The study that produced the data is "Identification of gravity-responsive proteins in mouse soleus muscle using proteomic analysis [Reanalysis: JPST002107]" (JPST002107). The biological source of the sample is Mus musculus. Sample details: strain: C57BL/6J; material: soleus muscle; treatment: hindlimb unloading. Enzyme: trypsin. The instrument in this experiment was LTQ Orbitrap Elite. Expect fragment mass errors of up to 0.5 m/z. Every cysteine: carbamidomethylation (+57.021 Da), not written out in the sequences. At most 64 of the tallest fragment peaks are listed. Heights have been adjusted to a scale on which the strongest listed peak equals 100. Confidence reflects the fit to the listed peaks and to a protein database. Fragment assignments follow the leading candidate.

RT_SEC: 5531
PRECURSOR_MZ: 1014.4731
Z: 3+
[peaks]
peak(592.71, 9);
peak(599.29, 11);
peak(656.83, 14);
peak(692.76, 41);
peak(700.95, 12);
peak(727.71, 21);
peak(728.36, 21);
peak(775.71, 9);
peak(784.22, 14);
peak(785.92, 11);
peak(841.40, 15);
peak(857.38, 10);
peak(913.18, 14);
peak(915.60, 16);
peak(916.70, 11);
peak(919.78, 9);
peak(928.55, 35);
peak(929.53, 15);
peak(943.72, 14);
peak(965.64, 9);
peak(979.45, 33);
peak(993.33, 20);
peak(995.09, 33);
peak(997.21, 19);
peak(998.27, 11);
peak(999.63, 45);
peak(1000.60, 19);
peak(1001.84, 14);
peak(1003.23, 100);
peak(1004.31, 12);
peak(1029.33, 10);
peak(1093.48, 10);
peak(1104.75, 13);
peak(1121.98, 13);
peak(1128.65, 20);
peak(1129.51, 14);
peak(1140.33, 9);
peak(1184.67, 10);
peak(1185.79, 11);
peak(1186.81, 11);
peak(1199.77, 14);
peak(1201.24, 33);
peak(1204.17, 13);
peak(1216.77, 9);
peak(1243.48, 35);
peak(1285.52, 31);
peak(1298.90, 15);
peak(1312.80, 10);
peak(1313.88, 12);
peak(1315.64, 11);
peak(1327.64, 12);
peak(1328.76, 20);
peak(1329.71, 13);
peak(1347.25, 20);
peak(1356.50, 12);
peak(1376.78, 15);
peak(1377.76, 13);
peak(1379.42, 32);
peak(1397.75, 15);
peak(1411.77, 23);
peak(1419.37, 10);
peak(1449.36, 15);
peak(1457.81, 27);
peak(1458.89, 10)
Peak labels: 599.29 y5; 728.36 y6 +E; 841.40 y7 +L; 928.55 y8 +S; 999.63 y9 +A; 1128.65 y10 +E; 1199.77 y11 +A; 1328.76 y12 +E; 785.92 y14²⁺ +LE; 1185.79 b9; 1313.88 b10 +Q; 692.76 b11²⁺ +A; 913.18 b15-H2O²⁺; 915.60 a7; 929.53 y8 isotope; 1000.60 y9 isotope; 1129.51 y10 isotope; 1329.71 y12 isotope
Ranked matches:
1. QIDQEK(+114.03)SELQASLEEAEASLEHEEGK: possible
Neutral mass: 3040.397 Da